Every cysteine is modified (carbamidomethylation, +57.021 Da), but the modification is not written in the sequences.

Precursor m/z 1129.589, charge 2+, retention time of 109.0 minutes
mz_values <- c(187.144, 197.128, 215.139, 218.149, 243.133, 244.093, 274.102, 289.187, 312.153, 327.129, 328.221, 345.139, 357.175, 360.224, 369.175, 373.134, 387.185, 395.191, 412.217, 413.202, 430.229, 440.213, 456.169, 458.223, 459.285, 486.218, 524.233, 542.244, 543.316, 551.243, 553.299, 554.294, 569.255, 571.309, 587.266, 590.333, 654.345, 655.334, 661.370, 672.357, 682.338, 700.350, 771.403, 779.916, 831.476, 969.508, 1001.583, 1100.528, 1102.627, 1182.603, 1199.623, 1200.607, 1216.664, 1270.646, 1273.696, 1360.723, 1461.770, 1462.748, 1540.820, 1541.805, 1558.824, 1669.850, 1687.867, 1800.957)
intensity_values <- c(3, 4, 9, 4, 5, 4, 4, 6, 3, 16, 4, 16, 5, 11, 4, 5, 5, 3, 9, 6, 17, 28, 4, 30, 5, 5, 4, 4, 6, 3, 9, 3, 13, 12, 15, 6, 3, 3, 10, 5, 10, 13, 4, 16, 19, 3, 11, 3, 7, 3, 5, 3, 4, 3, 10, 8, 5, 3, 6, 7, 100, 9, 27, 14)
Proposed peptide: AGDTIIEPTSGNTGIGLAMVAAAK
Reliability: 99%
Mods: none | Chemical formula: C96H164N26O34S | Calculated mass: 2257.1624 Da | Explained intensity: 80% | Bond coverage: 17 of 23 | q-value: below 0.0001 | Protein match: Cysteine synthase (BATR1942_18975, A0ABN3ZKM5) | Precursor neutral mass: 2257.163 Da
Explained peaks: int(TI-CO) 187.144, int(TI-H2O) 197.128, int(TI) 215.139, y2 218.149, int(IE) 243.133, b3 244.093, int(GDT) 274.102, y3 289.187, b4-H2O 327.129, int(TII) 328.221, b4 345.139, y4 360.224, int(GDTI) 387.185, a5 430.229, b5-H2O 440.213, b5 458.223, a6 543.316, b6-H2O 553.299, b6 571.309, y6 590.333, y7 661.370, y15-NH3 2+ 672.357, b7-H2O 682.338, b7 700.350, y17-NH3 2+ 771.403, y17 2+ 779.916, y9 831.476, y11 1001.583, y12 1102.627, y13 1216.664, y14 1273.696, y15 1360.723, y16 1461.770, y17-H2O 1540.820, y17-NH3 1541.805, y17 1558.824, y18-H2O 1669.850, y18 1687.867, y19 1800.957

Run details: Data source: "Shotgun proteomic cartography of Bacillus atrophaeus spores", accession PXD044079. Sample source (organism): Bacillus atrophaeus ATCC 9372. The digest was prepared with trypsin. Run on Q Exactive HF.